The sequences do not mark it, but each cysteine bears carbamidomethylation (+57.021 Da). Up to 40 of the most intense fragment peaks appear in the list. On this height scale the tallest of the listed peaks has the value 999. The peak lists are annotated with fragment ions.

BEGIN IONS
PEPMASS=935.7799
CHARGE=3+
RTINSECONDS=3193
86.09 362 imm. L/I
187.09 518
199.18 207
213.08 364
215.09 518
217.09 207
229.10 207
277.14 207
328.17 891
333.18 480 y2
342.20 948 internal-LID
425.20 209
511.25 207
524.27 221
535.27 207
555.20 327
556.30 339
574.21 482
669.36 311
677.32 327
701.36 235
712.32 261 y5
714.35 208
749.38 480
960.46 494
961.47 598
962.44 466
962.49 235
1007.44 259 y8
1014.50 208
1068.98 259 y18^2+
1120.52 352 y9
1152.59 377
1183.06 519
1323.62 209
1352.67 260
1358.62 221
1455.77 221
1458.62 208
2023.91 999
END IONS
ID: DVLIDILYAGICHSDIHSAYSEWK [0.90]
Modifications: only the fixed ones
Calculated monoisotopic mass: 2804.3480 Da
Matched intensity: 20%
Neutral mass: 2804.318 Da
Order taken from the database: D1-I6, L7-D15, H17-A19, Y20-E22, W23-K24

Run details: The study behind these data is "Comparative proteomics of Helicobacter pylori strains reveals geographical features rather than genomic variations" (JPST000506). Sample details: organism: Helicobacter pylori. The proteins underwent trypsin digestion.